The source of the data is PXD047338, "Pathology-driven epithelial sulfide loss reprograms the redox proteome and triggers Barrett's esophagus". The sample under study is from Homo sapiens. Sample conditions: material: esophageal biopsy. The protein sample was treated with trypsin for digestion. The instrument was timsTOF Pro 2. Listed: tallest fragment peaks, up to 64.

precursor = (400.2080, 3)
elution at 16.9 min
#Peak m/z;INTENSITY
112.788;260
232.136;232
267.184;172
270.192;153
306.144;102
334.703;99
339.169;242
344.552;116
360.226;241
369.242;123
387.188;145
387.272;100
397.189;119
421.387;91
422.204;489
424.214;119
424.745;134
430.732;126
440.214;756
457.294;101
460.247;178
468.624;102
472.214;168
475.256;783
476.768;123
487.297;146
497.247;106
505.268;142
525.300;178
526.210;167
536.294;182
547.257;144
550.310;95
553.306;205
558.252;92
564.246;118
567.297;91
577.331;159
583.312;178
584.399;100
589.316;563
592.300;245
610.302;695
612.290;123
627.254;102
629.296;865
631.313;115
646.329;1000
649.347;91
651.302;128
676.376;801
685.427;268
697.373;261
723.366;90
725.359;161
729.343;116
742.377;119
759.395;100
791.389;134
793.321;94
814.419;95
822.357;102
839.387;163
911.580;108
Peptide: QLD[-18.0106]TLGNDKGR [leaning]
Ion assignments:
232.136 y2
339.169 b3
422.204 b4-H2O
430.732 y8^2+
440.214 b4
475.256 y4
525.300 a5
553.306 b5
589.316 y5
592.300 b6-H2O
629.296 y6-NH3
646.329 y6
742.377 y7-NH3
822.357 b8-NH3
839.387 b8